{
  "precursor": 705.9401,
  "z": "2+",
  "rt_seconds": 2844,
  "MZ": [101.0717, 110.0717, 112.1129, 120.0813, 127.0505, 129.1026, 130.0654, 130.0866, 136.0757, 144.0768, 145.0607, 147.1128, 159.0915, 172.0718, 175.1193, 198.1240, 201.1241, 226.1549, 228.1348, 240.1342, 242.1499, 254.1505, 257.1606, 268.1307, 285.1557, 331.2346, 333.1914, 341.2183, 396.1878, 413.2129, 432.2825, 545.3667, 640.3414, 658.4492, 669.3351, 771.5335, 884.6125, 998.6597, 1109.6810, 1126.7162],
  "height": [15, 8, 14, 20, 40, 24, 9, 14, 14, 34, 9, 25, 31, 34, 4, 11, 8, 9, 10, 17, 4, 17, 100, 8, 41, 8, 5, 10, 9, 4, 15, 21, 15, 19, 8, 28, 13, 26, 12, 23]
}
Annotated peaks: y1 +K = 147.11 | y3 +AI = 331.23 | y4 +T = 432.28 | y5 +L = 545.37 | y6 +I = 658.45 | y7 +L = 771.53 | y8 +L = 884.61 | y9 +N = 998.66 | y10 +Q = 1126.72 | b1 +(+57.02)-N = 172.07 | b2 +L = 285.16 | b3 +Q = 413.21 | b5 +NL = 640.34 | y1-H2O = 129.10 | y1-NH3 = 130.09 | b2-NH3 = 268.13 | b3-NH3 = 396.19 | a1 = 144.08 | a2 = 257.16 | internal-NL = 228.13 | internal-LQ = 242.15 | internal-NLL = 341.22 | immonium Q = 101.07
Plausible peptides:
* (+57.02)-NLQNLLILTAIK 0.80

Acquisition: Taxon: Homo sapiens. Conditions of this sample: strain: HepG2; material: cells; genotype: overexpression of Flag/SBP-tagged PHF2; extract: streptavidin affinity pull-down; treatment: bait: Flag/SBP-PHF2. For digestion, trypsin was used. Spectra were recorded on Q Exactive using HCD fragmentation.